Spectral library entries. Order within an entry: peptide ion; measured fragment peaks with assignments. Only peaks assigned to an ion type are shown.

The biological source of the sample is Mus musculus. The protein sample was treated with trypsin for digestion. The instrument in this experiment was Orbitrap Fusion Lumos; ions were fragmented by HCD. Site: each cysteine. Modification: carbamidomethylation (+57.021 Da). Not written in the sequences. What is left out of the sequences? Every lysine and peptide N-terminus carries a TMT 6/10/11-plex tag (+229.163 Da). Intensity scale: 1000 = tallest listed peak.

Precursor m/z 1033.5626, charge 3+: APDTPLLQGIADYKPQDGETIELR
[175.119,263] = y(1)
[183.149,66] = internal-PL-28
[211.144,64] = internal-PL
[213.087,73] = internal-PD
[230.170,1000] = tag ion
[271.177,64] = y(2)-17
[273.212,385] = a(1)
[288.203,319] = y(2)
[301.207,551] = b(1)
[314.135,110] = internal-PDT
[513.287,678] = b(3)
[521.329,76] = internal-YK
[596.324,56] = b(4)-18
[614.335,284] = b(4)
[631.377,165] = y(5)
[757.923,66] = y(11)^2
[796.478,84] = a(6)
[817.442,942] = y(7)
[824.472,312] = b(6)
[839.454,364] = y(12)^2
[932.471,98] = y(8)
[937.555,183] = b(7)
[971.557,116] = b(14)^2
[972.058,194] = b(14)^2 isotope
[1065.614,108] = b(8)
[1073.056,58] = y(17)-17^2
[1122.635,111] = b(9)
[1140.562,67] = y(10)-17
[1141.626,60] = b(17)^2
[1142.126,132] = b(17)^2 isotope
[1157.580,806] = y(10)
[1235.719,57] = b(10)
[1421.783,165] = b(12)
[1514.835,84] = y(11)
[1677.901,128] = y(12)
[1863.961,61] = y(14)
[1864.965,111] = y(14) isotope
Assignment confidence: confident

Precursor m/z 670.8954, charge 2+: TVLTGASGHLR
[158.092,94] = y(1)-17
[167.093,88] = internal-GH-28
[175.119,665] = y(1)
[195.088,87] = internal-GH
[230.170,1000] = tag ion
[282.120,88] = internal-SGH
[303.223,289] = a(1)
[331.218,730] = b(1)
[402.292,263] = a(2)
[408.236,146] = y(3)-17
[430.287,539] = b(2)
[482.284,91] = y(4)
[527.298,362] = b(9)^2
[543.371,453] = b(3)
[552.289,130] = y(5)-17
[569.315,127] = y(5)
[583.840,136] = b(10)^2
[640.354,94] = y(6)
[644.418,257] = b(4)
[661.891,450] = prec-18^2
[662.384,349] = prec-17^2
[697.374,313] = y(7)
[701.440,263] = b(5)
[744.481,102] = a(6)
[772.477,278] = b(6)
[781.396,109] = y(8)-17
[798.422,705] = y(8)
[859.509,372] = b(7)
[894.481,110] = y(9)-17
[898.519,224] = b(8)-18
[911.506,776] = y(9)
[916.530,899] = b(8)
[1010.573,717] = y(10)
[1025.593,234] = a(9)
[1053.589,307] = b(9)
Assignment confidence: confident

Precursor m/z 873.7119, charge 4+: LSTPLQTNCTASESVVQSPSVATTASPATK
[157.097,39] = internal-SP-28
[167.081,51] = internal-SP-18
[185.092,102] = internal-SP
[198.087,37] = internal-TN-18
[199.071,40] = internal-SE-18
[216.098,70] = internal-TN
[217.082,45] = internal-SE
[228.134,53] = internal-VQ
[230.170,163] = tag ion
[256.129,35] = internal-ASP
[266.150,77] = internal-PSV-18
[284.160,67] = internal-PSV
[314.697,71] = y(4)-17^2
[315.166,37] = internal-VQS
[323.210,95] = y(4)^2
[339.203,42] = internal-PLQ
[343.254,76] = b(1)
[355.198,61] = internal-PSVA
[376.276,205] = y(1)
[430.286,75] = b(2)
[477.323,257] = y(2)
[503.339,44] = a(3)
[513.324,65] = b(3)-18
[531.334,517] = b(3)
[548.361,133] = y(3)
[627.402,35] = y(4)-18
[645.414,1000] = y(4)
[713.476,101] = a(5)
[732.446,504] = y(5)
[741.471,502] = b(5)
[785.472,44] = y(6)-18
[803.483,217] = y(6)
[841.535,60] = a(6)
[869.530,496] = b(6)
[904.531,176] = y(7)
[970.577,156] = b(7)
[1005.579,174] = y(8)
[1058.609,41] = y(9)-18
[1076.616,169] = y(9)
[1084.621,170] = b(8)
[1244.655,56] = b(9)
[1245.654,61] = b(9) isotope
[1345.701,63] = b(10)
[1359.769,92] = y(12)
[1416.737,45] = b(11)
[1417.741,46] = b(11) isotope
Assignment confidence: confident